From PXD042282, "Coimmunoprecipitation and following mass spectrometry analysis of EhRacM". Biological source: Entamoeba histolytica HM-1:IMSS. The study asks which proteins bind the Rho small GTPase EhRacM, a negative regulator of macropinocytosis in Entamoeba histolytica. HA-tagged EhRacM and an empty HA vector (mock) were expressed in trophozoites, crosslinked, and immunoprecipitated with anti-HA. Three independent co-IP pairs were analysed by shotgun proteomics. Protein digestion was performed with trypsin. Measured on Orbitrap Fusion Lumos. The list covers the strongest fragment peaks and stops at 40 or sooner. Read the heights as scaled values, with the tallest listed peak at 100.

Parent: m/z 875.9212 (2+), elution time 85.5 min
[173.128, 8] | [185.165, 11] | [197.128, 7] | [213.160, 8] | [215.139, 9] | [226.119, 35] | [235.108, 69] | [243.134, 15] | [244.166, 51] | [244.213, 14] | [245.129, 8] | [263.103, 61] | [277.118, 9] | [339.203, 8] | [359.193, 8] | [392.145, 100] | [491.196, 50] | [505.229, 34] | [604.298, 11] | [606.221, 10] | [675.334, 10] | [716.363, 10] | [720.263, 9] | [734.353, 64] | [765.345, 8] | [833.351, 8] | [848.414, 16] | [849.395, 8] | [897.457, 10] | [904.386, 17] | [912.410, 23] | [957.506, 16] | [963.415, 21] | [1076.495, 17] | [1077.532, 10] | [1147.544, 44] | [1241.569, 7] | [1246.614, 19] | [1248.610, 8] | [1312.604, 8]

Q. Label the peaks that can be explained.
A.
- y2, 244.166
- y3, 359.193
- y6, 734.353
- y10, 1147.544
- y11, 1246.614
- b2, 263.103
- b3, 392.145
- b4, 505.229
- b5, 604.298
- b6, 675.334
- a2, 235.108
- int. LV-CO, 185.165
- int. LV, 213.160
- int. EL-CO, 215.139
- int. EL, 243.134
- int. PF, 245.129
- int. FE, 277.118
- int. DPFM, 491.196

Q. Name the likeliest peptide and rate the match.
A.
1) DFELVAINDPFMDPK [very high, 99%]

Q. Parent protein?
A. Glyceraldehyde-3-phosphate dehydrogenase (EHI_008200, C4LVR9), residues 26 to 40.

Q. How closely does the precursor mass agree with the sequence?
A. By calculation the m/z is 875.9215, which means an error of -0.3 ppm.

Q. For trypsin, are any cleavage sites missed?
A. It has none.